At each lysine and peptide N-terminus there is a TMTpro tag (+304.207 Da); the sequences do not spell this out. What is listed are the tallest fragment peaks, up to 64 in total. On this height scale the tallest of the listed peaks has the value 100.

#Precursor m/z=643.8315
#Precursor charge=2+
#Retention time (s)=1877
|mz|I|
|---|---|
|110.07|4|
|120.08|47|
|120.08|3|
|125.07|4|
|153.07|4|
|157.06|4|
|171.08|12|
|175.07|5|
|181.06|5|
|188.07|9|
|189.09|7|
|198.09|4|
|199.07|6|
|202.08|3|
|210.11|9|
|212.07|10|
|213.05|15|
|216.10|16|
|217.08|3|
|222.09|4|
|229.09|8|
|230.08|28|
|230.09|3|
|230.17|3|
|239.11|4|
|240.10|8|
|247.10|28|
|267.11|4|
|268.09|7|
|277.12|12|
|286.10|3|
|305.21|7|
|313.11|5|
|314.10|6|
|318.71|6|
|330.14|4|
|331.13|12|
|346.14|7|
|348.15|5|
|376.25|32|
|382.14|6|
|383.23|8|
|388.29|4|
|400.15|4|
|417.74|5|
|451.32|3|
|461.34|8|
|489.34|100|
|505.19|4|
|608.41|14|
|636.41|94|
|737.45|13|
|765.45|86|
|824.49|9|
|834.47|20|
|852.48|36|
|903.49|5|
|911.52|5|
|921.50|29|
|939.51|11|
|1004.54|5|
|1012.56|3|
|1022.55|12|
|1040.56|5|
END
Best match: ALFESSTNN
Confidence in the match: 0.99
Error: +0.7 ppm; Explained intensity: 81%; Bond coverage: 7 of 8; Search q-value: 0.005; Source protein: Unconventional myosin-VI (Myo6, Q64331); Position in protein: 619-627; Protein's organism: Mus musculus; Order not shown by the fragments: none
Fragment assignments:
120.08: Imm-F
157.06: internal SS-H2O
171.08: internal ST-H2O
175.07: internal SS
189.09: internal ST
198.09: internal TN-H2O
199.07: internal ES-H2O
216.10: internal TN
217.08: internal ES
229.09: y2-H2O
230.08: y2-NH3
247.10: y2
277.12: internal FE
305.21: whole tag
330.14: y3-H2O
331.13: y3-NH3
348.15: y3
376.25: b1
461.34: a2
489.34: b2
505.19: y5-NH3
608.41: a3
636.41: b3
737.45: a4
765.45: b4
824.49: a5
834.47: b5-H2O
852.48: b5
911.52: a6
921.50: b6-H2O
939.51: b6
1012.56: a7
1022.55: b7-H2O
1040.56: b7

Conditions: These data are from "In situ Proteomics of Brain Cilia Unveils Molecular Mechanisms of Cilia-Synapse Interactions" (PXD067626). Derived from Mus musculus. Streptavidin bead enrichment of biotinylated proteins, on-bead trypsin digestion, TMTpro labelling, pooling, high-pH reversed-phase fractionation (6 or 12 fractions); nanoLC on Accucore C18 with FAIMS on Orbitrap Exploris 480 or Ascend, HCD MS2. Conditions of this sample: extract: streptavidin-enriched biotinylated proteins; fraction: fraction 3. Proteins were proteolysed with trypsin. Fragmented using HCD.